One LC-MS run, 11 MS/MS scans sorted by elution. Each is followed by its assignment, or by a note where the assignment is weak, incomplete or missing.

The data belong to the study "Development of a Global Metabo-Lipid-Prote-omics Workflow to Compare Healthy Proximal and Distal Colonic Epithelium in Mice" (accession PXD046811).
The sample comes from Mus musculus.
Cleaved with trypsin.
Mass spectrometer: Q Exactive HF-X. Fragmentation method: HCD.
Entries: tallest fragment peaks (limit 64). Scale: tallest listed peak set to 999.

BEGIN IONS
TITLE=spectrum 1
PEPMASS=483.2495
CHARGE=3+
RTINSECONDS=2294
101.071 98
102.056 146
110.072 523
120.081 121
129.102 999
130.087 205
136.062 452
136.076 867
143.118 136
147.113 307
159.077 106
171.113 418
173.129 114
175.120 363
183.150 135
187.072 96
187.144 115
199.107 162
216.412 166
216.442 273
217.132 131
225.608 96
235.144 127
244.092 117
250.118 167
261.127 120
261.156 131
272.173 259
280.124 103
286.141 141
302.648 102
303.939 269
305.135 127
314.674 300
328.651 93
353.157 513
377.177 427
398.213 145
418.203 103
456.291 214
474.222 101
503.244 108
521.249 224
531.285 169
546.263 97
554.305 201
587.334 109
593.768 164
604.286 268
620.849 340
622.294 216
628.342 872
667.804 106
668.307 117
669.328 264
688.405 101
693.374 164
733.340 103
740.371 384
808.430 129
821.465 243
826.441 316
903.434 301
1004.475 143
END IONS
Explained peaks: 175.12 [y1]; 418.20 [y3]; 531.29 [y4]; 628.34 [y5]; 314.67 [y5++]; 826.44 [y7]; 353.16 [b3]; 225.61 [b4++]; 521.25 [b5]; 261.13 [b5++]; 622.29 [b6]; 808.43 [y7-H2O]; 604.29 [b6-H2O]; 302.65 [b6-H2O++]; 101.07 [immonium Q]; 110.07 [immonium H]
Candidate: HSQPATPTPLQN(deam)R - 95%
Bonds covered: 8 of 12
Measured neutral mass: 1446.727 Da

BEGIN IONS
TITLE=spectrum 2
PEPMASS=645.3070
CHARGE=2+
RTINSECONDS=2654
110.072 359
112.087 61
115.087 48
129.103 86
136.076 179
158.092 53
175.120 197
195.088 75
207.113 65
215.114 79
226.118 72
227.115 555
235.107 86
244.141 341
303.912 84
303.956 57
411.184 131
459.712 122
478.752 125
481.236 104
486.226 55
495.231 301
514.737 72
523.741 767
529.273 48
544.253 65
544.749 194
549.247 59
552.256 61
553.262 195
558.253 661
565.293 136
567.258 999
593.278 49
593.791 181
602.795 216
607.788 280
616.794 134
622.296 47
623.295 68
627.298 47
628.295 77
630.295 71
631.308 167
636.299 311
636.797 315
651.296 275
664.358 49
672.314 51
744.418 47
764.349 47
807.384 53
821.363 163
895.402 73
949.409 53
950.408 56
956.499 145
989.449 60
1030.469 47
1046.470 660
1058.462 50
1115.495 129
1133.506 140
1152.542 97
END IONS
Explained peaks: 175.12 [y1]; 672.31 [y6]; 949.41 [y9]; 1046.47 [y10]; 523.74 [y10++]; 244.14 [b2]; 895.40 [b9]; 1058.46 [b10]; 1115.50 [b11]; 558.25 [b11++]; 158.09 [y1-NH3]; 215.11 [y2-NH3]; 593.28 [y11-NH3++]; 227.12 [b2-NH3]; 821.36 [b8-NH3]; 411.18 [b8-NH3++]; 549.25 [b11-H2O++]; 636.30 [parent-H2O++]; 636.80 [parent-NH3++]; 112.09 [immonium R-NH3]; 136.08 [immonium Y]; 950.41 [y9 13C]
Candidate: SRPGGYGYGYGR - 99%
Bonds covered: 6 of 11
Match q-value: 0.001
Measured neutral mass: 1288.599 Da
Specificity: one end was not made by the enzyme

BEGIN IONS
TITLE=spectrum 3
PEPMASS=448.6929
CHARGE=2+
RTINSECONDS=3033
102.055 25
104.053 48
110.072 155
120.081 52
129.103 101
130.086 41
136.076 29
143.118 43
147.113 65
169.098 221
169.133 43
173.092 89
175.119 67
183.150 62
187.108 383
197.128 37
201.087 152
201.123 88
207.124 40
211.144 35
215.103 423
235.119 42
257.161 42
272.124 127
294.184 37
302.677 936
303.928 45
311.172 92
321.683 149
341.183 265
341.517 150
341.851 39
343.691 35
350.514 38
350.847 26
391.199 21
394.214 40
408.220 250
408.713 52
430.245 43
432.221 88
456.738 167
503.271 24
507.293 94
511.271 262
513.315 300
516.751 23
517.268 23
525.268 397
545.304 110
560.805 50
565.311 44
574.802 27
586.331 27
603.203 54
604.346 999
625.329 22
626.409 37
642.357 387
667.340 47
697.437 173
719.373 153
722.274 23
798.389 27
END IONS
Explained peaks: 147.11 [y1]; 294.18 [y2]; 565.31 [y4]; 603.20 [b5]; 129.10 [y1-H2O]; 130.09 [y1-NH3]; 104.05 [immonium M]; 120.08 [immonium F]
Candidate: C(pyrocam)GMDRFK - 25%
Measured neutral mass: 895.371 Da

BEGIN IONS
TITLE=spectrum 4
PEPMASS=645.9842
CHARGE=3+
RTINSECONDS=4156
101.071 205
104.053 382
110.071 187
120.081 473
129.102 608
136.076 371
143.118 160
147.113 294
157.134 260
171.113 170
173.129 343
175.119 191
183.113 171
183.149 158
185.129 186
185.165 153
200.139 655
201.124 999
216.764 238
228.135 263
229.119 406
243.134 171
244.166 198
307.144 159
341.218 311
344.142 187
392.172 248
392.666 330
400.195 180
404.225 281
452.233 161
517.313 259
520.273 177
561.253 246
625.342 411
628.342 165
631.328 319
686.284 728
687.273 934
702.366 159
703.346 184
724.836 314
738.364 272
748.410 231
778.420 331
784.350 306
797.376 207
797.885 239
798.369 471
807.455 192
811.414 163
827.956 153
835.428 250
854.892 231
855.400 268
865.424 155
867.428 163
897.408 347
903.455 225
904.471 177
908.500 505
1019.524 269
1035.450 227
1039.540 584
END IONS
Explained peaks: 147.11 [y1]; 244.17 [y2]; 341.22 [y3]; 171.11 [y3++]; 807.46 [y6]; 908.50 [y7]; 1039.54 [y8]; 520.27 [y8++]; 625.34 [y10++]; 400.20 [b3]; 687.27 [b6]; 344.14 [b6++]; 392.67 [b7++]; 897.41 [b8]; 724.84 [b12++]; 798.37 [b13++]; 129.10 [y1-H2O]; 101.07 [immonium Q]; 104.05 [immonium M]; 120.08 [immonium F]; 136.08 [immonium Y]
Candidate: RQN(deam)GDDPLMTYRFPPK - 95%
Bonds covered: 10 of 15
Measured neutral mass: 1934.931 Da

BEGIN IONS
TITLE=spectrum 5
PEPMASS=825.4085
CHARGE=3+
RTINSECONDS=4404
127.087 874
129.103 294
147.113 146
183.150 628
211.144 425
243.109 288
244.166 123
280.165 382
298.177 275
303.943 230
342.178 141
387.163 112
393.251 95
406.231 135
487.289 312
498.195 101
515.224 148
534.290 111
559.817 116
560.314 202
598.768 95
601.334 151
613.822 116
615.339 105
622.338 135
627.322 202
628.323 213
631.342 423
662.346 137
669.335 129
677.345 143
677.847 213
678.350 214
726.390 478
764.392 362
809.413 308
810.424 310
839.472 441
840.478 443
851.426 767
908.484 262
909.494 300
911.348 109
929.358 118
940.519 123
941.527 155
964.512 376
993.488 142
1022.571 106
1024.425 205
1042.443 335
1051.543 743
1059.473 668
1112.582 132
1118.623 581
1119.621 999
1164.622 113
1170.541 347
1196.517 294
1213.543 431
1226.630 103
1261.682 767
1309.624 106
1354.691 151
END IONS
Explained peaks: 147.11 [y1]; 487.29 [y5]; 601.33 [y6]; 764.39 [y7]; 851.43 [y8]; 964.51 [y9]; 1051.54 [y10]; 1164.62 [y11]; 1261.68 [y12]; 631.34 [y12++]; 929.36 [b9]; 1042.44 [b10]; 1213.54 [b11]; 129.10 [y1-H2O]; 622.34 [y12-H2O++]; 911.35 [b9-H2O]; 1024.43 [b10-H2O]; 1196.52 [b11-NH3]; 598.77 [b11-NH3++]; 280.17 [internal PLS-H2O]; 298.18 [internal PLS]
Candidate: TSEANHDSSLK(carb)PLSISYNPATAK - 90%
Bonds covered: 11 of 22
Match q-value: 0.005
Measured neutral mass: 2473.204 Da

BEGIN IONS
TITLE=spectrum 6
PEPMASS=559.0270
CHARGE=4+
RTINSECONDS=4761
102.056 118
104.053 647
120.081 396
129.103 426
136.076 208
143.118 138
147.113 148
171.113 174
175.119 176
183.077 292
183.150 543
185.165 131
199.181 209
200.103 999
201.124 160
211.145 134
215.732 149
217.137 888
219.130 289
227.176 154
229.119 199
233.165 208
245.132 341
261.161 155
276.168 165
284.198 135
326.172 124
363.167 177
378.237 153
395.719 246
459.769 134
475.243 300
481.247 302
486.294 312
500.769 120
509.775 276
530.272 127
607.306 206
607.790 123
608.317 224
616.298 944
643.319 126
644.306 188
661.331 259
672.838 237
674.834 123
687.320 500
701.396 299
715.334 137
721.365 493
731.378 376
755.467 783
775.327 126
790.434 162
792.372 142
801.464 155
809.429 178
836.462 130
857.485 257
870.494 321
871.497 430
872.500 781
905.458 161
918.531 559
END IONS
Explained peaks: 175.12 [y1]; 475.24 [y3]; 687.32 [y5]; 530.27 [y8++]; 616.30 [y10++]; 672.84 [y11++]; 721.37 [y12++]; 481.25 [y12+++]; 200.10 [b2]; 661.33 [b6]; 792.37 [b7]; 607.79 [y10-NH3++]; 183.08 [b2-NH3]; 643.32 [b6-H2O]; 644.31 [b6-NH3]; 326.17 [internal PIN(deam)]; 363.17 [internal AQY]; 104.05 [immonium M]; 120.08 [immonium F]; 136.08 [immonium Y]
Candidate: QAQYLGMPIN(deam)GPFKPDHYR - 95%
Bonds covered: 9 of 18
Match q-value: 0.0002
Measured neutral mass: 2232.079 Da

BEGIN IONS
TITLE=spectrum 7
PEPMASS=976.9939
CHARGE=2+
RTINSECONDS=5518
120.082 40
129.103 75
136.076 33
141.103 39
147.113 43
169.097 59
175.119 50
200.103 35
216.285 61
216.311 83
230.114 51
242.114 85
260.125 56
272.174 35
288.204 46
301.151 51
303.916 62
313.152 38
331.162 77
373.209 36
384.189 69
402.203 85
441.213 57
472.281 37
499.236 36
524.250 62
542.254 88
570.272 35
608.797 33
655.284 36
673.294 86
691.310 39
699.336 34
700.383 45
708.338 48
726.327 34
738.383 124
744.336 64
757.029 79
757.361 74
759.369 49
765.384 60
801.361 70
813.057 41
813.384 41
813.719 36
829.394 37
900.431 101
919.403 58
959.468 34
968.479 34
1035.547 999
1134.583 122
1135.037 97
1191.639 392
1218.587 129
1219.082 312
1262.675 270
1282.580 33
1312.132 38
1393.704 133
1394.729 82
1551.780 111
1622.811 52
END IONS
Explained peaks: 175.12 [y1]; 288.20 [y2]; 738.38 [y6]; 1035.55 [y9]; 1191.64 [y11]; 1262.68 [y12]; 1393.70 [y13]; 1551.78 [y15]; 1622.81 [y16]; 260.13 [b3]; 331.16 [b4]; 402.20 [b5]; 691.31 [b8]; 242.11 [b3-H2O]; 313.15 [b4-H2O]; 384.19 [b5-H2O]; 441.21 [b6-H2O]; 542.25 [b7-H2O]; 673.29 [b8-H2O]; 744.34 [b9-H2O]; 801.36 [b10-H2O]; 900.43 [b11-H2O]; 968.48 [parent-NH3++]; 200.10 [internal AAG]; 230.11 [internal SAA]; 301.15 [internal SAAA]; 120.08 [immonium F]
Candidate: TSAAAGTMAGVPTVSFSELR - 99%
Bonds covered: 10 of 19
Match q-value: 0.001
Measured neutral mass: 1951.973 Da
Specificity: one end was not made by the enzyme

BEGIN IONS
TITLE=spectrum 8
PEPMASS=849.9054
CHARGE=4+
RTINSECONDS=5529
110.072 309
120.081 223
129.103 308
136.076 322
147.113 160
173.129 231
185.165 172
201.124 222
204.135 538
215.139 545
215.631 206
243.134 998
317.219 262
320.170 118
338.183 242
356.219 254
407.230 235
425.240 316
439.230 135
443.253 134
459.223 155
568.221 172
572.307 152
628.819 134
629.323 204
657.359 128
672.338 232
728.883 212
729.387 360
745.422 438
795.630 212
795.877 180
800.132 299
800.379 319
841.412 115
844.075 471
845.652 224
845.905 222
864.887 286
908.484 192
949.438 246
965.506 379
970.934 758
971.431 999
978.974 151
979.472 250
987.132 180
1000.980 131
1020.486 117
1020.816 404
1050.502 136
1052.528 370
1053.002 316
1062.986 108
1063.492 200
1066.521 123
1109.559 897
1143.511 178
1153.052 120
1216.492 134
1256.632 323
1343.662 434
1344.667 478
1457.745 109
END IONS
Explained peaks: 147.11 [y1]; 568.22 [y4]; 1216.49 [y10]; 864.89 [y14++]; 970.93 [y16++]; 1062.99 [y18++]; 1020.49 [y26+++]; 201.12 [b2]; 338.18 [b3]; 439.23 [b4]; 1343.66 [b12]; 672.34 [b12++]; 728.88 [b13++]; 844.08 [b22+++]; 1050.50 [b27+++]; 129.10 [y1-H2O]; 320.17 [b3-H2O]; 1256.63 [b22-H2O++]; 173.13 [a2]; 845.65 [parent-NH3++++]; 110.07 [immonium H]; 120.08 [immonium F]; 136.08 [immonium Y]; 729.39 [b13++ 13C]; 845.91 [parent-NH3++++ 13C]; 971.43 [y16++ 13C]; 1020.82 [y26+++ 13C]; 1063.49 [y18++ 13C]; 1344.67 [b12 13C]
Candidate: SLHTLFGDKLC(cam)AIPN(deam)LRENYGELADC(cam)C(cam)TK - 80%; SLHTLFGDKLC(cam)AIPNLREN(deam)YGELADC(cam)C(cam)TK - 10%
The fragments leave the site open.
Measured neutral mass: 3395.592 Da

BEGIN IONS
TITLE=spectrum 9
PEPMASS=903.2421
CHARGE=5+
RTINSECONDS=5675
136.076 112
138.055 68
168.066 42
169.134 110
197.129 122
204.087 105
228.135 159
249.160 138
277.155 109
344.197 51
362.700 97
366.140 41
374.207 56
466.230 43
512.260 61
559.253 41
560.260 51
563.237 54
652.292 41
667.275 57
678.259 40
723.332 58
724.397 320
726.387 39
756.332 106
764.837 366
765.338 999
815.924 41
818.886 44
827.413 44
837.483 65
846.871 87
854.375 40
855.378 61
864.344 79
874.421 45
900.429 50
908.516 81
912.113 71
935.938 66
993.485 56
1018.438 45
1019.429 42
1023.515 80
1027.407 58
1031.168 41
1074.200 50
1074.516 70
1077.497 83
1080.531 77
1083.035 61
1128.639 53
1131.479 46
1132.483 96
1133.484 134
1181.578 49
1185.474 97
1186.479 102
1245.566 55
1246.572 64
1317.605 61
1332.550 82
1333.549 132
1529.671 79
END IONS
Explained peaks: -
Candidate: unassigned
Measured neutral mass: 4511.174 Da

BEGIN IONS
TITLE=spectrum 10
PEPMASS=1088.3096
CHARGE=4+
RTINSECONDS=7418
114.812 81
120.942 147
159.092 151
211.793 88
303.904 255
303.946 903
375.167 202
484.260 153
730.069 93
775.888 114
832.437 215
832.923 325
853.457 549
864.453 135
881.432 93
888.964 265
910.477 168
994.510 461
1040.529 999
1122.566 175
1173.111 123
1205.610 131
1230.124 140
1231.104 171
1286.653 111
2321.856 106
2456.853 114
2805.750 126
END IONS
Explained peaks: 864.45 [y8]; 853.46 [y15++]; 910.48 [y16++]; 1040.53 [y18++]; 1230.12 [y21++]; 1286.65 [y22++]; 881.43 [b7]; 994.51 [b8]; 832.44 [b13++]; 888.96 [b14++]; 375.17 [internal PYN]; 484.26 [internal IPIC(cam)]; 159.09 [immonium W]
Candidate: YRGNIYNIPIC(cam)LWLLDTYPYNPPIC(cam)FVKPTSSMTIK with an M+2 precursor - 90%
Bonds covered: 9 of 35
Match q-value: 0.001
Measured neutral mass: 4349.209 Da (M+2 peak)

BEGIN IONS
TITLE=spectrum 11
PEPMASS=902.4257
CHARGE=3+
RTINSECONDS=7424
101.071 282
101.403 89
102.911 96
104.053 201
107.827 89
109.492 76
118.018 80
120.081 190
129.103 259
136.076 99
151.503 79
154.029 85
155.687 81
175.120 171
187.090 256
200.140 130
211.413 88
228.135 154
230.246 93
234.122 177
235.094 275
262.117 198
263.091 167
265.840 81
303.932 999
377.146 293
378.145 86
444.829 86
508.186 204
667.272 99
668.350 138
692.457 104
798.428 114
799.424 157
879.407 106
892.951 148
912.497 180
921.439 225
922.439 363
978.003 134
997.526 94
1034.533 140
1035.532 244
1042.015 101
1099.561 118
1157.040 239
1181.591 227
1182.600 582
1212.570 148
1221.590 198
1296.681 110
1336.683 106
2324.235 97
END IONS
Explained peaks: 175.12 [y1]; 879.41 [y7]; 668.35 [y11++]; 798.43 [y13++]; 1042.02 [y17++]; 1099.56 [y18++]; 1157.04 [y19++]; 263.09 [b2]; 1212.57 [y20-NH3++]; 235.09 [a2]; 101.07 [immonium Q]; 104.05 [immonium M]; 120.08 [immonium F]
Candidate: MMQDDEMNIFINLTKDEFAELR with an M+2 precursor - 60%; MMQDDEMN(deam)IFINLTKDEFAELR with an M+1 precursor - 25%
Deamidation and a 13C precursor both add about 1 Da.
Measured neutral mass: 2704.255 Da (M+2 peak)